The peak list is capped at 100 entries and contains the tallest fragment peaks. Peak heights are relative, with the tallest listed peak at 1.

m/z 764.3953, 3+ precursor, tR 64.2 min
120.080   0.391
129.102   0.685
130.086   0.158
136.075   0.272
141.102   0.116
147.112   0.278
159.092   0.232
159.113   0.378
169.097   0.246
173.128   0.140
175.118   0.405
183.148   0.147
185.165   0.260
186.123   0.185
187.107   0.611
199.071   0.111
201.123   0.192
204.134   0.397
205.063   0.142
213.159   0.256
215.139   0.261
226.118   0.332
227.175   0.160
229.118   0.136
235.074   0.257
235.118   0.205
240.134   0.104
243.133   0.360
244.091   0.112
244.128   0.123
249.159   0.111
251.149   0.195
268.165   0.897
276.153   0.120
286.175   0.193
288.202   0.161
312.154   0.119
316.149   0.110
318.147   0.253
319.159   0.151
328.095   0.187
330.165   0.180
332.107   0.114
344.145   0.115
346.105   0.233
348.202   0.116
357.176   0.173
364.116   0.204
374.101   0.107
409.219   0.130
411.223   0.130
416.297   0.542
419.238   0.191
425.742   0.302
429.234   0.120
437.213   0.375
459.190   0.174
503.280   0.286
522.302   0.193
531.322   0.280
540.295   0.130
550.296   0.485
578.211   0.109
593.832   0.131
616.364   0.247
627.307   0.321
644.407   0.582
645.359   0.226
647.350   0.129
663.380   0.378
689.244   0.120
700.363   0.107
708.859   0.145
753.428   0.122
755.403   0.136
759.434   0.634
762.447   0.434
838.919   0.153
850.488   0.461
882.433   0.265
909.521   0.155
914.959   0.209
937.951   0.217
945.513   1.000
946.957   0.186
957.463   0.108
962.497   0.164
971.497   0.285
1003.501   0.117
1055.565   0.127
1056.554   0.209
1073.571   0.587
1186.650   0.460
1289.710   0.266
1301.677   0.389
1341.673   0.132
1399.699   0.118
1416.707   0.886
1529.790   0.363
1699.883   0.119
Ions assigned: [(175.118, "y_1"), (288.202, "y_2"), (416.297, "y_3"), (531.322, "y_4"), (644.407, "y_5"), (759.434, "y_6"), (945.513, "y_7"), (1073.571, "y_8"), (1186.650, "y_9"), (593.832, "y_9 2+"), (1301.677, "y_10"), (1416.707, "y_11"), (708.859, "y_11 2+"), (1529.790, "y_12"), (838.919, "y_13 2+"), (882.433, "y_14 2+"), (946.957, "y_15 2+"), (1003.501, "y_16 2+"), (187.107, "b_2"), (286.175, "b_3"), (1055.565, "y_8-H2O"), (914.959, "y_15-CH4SO 2+"), (937.951, "y_15-H2O 2+"), (971.497, "y_16-CH4SO 2+"), (169.097, "b_2-H2O"), (268.165, "b_3-H2O"), (159.113, "a_2"), (185.165, "internal VL-CO"), (201.123, "internal ID-CO"), (213.159, "internal VL"), (215.139, "internal LE-CO"), (229.118, "internal ID"), (235.074, "internal SM[+15.9949]"), (243.133, "internal LE"), (244.128, "internal DK"), (312.154, "internal LES-H2O"), (330.165, "internal LES"), (344.145, "internal IDD"), (346.105, "internal ESM[+15.9949]-H2O"), (357.176, "internal DLQ"), (364.116, "internal ESM[+15.9949]"), (429.234, "internal SVLE"), (159.092, "imm W")]
Matches: {"VSVLESM[+15.9949]IDDLQWDIDKIR": 0.99}
PTMs: oxidation on M7; Calculated mass: 2290.1515 Da; Explained intensity: 54%; Protein match: E3 ubiquitin-protein ligase BRE1A (RNF20, Q5VTR2); Organism: Homo sapiens; Measured neutral mass: 2290.164 Da; Residues the ladder does not order: V1-S2

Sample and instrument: This sample is of Homo sapiens origin. Recorded for this sample: clinical group: histologically normal; time: fetal; material: heart; extract: basic reversed-phase peptide fractionation; method: basic reversed-phase fractionation, LTQ Orbitrap Elite; fraction: 26. Proteins were subjected to digestion with trypsin. Fragmentation used: HCD.